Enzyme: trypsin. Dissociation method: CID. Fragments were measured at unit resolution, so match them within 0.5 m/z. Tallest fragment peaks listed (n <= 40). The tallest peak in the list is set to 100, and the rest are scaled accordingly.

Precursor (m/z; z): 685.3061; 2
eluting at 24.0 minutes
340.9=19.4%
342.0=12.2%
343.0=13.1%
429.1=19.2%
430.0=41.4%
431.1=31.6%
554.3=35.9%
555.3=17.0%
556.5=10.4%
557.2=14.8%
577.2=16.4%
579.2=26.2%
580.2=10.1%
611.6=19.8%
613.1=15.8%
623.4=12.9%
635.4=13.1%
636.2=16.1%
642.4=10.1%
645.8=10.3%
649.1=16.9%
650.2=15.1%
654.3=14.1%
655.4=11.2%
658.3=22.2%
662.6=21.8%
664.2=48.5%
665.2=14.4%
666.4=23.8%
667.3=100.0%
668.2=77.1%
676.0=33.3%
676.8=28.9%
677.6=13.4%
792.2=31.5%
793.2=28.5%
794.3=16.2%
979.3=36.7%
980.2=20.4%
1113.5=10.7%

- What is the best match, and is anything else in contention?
  FDKWESSGEER
Chance of being right: 99%

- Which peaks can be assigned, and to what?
  554.3 [y9^2]; 577.2 [y5 or b4]; 611.6 [y10^2]; 664.2 [y6]; 665.2 [y6 isotope]; 676.0 [p-H2O^2]; 979.3 [y8]; 980.2 [y8 isotope]

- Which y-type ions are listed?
  y6, y8, y9 and y10.